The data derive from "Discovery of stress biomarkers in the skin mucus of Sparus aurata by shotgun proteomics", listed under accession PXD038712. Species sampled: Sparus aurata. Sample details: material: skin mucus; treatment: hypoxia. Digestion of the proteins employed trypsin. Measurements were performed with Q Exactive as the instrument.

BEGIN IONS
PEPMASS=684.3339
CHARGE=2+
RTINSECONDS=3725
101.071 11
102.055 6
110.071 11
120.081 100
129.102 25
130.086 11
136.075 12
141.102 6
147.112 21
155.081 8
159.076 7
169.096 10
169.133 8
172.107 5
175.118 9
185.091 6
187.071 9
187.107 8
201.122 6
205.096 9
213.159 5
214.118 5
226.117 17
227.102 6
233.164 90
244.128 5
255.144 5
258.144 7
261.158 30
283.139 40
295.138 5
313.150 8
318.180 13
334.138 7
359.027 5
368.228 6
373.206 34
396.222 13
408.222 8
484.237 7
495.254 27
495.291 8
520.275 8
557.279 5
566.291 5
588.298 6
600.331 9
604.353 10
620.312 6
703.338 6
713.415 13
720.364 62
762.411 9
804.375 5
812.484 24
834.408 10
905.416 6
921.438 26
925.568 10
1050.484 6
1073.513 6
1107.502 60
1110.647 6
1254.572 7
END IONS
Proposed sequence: LFGESNPQSFNK - 99%
Formula: C61H90N16O20; Error: +1.1 ppm; Matched intensity: 62%; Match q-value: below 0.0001; Protein: N-alpha-acetyltransferase 15, NatA auxiliary subunit a (NAA15, A0A671VA13); Position in protein: 740-751; Species: Sparus aurata; Neutral mass: 1366.653 Da; Residues the ladder does not order: P7-Q8
Peak labels:
120.081 → F immonium
233.164 → a_2
720.364 → y_6
1107.502 → b_10
261.158 → b_2
495.254 → y_4
921.438 → y_8
129.102 → y_1-H2O
147.112 → y_1
226.117 → int. PQ
318.180 → b_3
130.086 → y_1-NH3
101.071 → Q immonium
834.408 → y_7
187.071 → int. GE
205.096 → int. FG
408.222 → y_3
313.150 → int. PQS
334.138 → int. FGE
1254.572 → y_11
159.076 → int. GE-CO
1050.484 → y_9
703.338 → y_6-NH3
102.055 → E immonium
244.128 → y_2-NH3
295.138 → int. PQS-H2O